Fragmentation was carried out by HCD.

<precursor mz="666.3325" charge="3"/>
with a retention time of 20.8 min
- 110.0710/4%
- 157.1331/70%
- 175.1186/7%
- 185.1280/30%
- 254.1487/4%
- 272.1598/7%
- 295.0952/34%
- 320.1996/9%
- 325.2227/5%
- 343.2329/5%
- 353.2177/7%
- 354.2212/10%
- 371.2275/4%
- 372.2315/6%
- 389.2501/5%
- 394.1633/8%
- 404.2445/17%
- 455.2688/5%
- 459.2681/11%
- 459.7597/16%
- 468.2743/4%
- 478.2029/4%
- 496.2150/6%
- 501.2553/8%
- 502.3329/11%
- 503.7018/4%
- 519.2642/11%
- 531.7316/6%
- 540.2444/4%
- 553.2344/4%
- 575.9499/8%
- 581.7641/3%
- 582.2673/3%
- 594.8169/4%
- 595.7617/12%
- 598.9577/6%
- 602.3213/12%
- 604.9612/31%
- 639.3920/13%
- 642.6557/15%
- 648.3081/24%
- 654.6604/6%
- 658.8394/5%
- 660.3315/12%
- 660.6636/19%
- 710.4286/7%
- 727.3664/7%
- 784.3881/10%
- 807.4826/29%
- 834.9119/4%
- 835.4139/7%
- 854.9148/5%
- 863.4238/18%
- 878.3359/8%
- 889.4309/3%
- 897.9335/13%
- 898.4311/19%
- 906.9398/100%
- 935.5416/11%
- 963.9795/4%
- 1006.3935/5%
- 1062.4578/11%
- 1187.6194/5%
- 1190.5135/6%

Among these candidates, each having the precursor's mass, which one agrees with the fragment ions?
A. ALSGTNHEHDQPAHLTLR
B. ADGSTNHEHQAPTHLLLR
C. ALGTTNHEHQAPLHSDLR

A, ALSGTNHEHDQPAHLTLR. For the b and y ions, the match counts are 23 for A, 1 for B and 3 for C.

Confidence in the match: 0.99
Annotation: 110.0710 imm. H; 157.1331 a2; 175.1186 y1; 185.1280 b2; 254.1487 b3-H2O; 272.1598 b3; 320.1996 y5^2; 389.2501 y3; 404.2445 y7^2; 459.2681 y8-H2O^2; 459.7597 y8-NH3^2; 468.2743 y8^2; 478.2029 HDQP internal; 502.3329 y4; 531.7316 b10^2; 575.9499 y15^3; 595.7617 b11^2; 604.9612 y16^3; 639.3920 y5; 642.6557 y17^3; 658.8394 y11^2; 660.3315 parent-H2O^3; 660.6636 parent-NH3^3; 710.4286 y6; 727.3664 y12^2; 784.3881 y13^2; 807.4826 y7; 834.9119 y14^2; 835.4139 y14^2 iso1; 854.9148 y15-NH3^2; 863.4238 y15^2; 897.9335 y16-H2O^2; 898.4311 y16-NH3^2; 906.9398 y16^2; 935.5416 y8; 1062.4578 b10; 1187.6194 y10; 1190.5135 b11